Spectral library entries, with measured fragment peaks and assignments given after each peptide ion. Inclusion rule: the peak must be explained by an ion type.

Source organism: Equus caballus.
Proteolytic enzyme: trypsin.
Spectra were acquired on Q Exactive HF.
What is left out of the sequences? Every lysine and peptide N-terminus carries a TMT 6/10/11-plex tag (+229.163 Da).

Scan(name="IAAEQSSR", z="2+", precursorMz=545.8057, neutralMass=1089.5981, peakList=[
    (112.087, 97, "imm. R-NH3"),
    (158.092, 261, "y1-NH3+"),
    (175.119, 452, "y1+"),
    (230.170, 999, "tag ion"),
    (245.124, 121, "y2-NH3+"),
    (262.150, 65, "y2+"),
    (315.259, 205, "a1+"),
    (332.156, 59, "y3-NH3+"),
    (343.254, 242, "b1+"),
    (414.291, 195, "b2+"),
    (477.241, 200, "y4+"),
    (485.328, 285, "b3+"),
    (536.801, 166, "parent-H2O++"),
    (586.376, 68, "a4+"),
    (614.370, 353, "b4+"),
    (677.319, 102, "y6+"),
    (742.428, 181, "b5+"),
    (748.357, 401, "y7+"),
    (829.459, 89, "b6+")
])
Confidence in the match: confident